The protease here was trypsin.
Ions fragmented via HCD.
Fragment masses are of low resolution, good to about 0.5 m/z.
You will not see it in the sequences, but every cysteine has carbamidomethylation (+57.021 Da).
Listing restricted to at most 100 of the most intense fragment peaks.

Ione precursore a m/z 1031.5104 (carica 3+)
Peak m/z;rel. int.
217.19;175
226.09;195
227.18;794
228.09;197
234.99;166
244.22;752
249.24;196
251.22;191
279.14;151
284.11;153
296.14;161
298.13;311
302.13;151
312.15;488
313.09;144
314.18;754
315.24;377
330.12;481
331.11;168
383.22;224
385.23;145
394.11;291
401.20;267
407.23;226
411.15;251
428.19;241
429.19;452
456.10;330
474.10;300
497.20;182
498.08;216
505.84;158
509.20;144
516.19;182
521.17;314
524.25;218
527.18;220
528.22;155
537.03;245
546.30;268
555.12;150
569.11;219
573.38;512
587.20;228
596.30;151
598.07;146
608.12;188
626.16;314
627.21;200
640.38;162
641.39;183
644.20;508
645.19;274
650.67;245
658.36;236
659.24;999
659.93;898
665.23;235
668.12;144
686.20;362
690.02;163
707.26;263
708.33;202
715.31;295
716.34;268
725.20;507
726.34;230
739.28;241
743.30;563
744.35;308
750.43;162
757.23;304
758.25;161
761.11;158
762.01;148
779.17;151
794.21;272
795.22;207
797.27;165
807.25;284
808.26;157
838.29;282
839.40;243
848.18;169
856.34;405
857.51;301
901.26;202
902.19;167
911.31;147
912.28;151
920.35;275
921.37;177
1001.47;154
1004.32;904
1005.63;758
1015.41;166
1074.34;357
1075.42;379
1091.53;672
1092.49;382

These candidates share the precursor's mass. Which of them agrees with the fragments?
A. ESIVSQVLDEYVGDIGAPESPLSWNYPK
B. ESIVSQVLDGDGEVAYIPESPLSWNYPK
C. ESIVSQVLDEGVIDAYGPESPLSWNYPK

B = ESIVSQVLDGDGEVAYIPESPLSWNYPK. b and y ions with a match: 16 for A, 18 for B and 16 for C.

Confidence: 99%
Assignments:
244.22: y2
407.23: y3
521.17: y4
707.26: y5
794.21: y6
1004.32: y8
1091.53: y9
659.24: y11²⁺
330.12: b3
429.19: b4
516.19: b5
644.20: b6
743.30: b7
856.34: b8
750.43: b15²⁺
1001.47: b19²⁺
226.09: y2-H2O
411.15: b4-H2O
302.13: a3
401.20: a4
715.31: a7 or b14²⁺
645.19: b6 13C
744.35: b7 13C
1092.49: y9 13C